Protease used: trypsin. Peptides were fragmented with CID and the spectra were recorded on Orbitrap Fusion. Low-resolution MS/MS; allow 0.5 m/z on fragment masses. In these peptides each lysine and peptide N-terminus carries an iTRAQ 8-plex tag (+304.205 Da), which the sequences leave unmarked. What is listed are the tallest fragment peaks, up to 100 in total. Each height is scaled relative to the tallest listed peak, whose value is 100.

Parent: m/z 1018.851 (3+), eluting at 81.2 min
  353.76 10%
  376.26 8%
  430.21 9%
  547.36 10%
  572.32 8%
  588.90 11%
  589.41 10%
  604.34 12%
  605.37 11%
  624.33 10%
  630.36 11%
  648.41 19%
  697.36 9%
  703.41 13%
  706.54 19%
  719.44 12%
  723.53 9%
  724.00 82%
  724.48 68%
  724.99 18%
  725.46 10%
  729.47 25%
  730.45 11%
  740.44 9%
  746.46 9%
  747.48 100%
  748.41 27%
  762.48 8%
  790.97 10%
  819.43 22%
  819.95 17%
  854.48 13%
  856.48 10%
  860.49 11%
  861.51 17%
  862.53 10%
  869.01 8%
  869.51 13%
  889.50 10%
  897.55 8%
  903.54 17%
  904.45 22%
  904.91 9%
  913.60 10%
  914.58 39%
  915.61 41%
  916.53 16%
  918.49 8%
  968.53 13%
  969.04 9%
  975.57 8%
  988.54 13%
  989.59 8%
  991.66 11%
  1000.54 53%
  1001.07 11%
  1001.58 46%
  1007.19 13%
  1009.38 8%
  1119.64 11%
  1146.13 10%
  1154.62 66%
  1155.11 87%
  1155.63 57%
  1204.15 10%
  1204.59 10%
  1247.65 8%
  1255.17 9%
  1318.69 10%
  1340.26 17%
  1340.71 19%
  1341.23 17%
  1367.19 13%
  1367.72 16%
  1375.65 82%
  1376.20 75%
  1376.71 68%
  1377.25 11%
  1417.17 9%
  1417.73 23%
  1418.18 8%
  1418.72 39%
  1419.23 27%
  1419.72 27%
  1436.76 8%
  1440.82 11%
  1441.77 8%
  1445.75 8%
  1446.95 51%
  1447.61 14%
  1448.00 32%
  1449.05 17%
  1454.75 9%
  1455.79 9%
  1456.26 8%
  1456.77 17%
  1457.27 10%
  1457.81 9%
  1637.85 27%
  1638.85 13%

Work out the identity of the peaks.
706.54 y_3 +VKR | 1436.76 y_13 | 762.48 y_14++ +S | 790.97 y_15++ +G | 1637.85 y_16 +G | 819.43 y_16++ | 869.01 y_17++ +V | 904.45 y_18++ +A | 968.53 y_20++ +GA | 1154.62 y_24++ | 1204.15 y_25++ +V | 1340.26 y_28++ +GNT | 376.26 b_1 +A | 547.36 b_3 +GN | 648.41 b_4 +T | 747.48 b_5 +V | 991.66 b_7 +PF | 1119.64 b_9 +GA | 1318.69 b_12 +GAA | 1417.73 b_13 +V | 1440.82 b_28++ | 630.36 b_4-H2O | 1000.54 b_23-H2O++ | 1247.65 b_11 or y_10-H2O | 748.41 b_5 isotope | 1638.85 y_16 isotope

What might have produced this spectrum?
AGNTVPFGAGAAVGGSGGGGGGGSEDVKR
Estimated confidence: confident
Alternatives: n/a

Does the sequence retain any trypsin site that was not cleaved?
Missed cleavages: 1; C-terminal to K28.

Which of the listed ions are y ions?
y3, y13, y14, y15, y16, y17, y18, y20, y24, y25 and y28.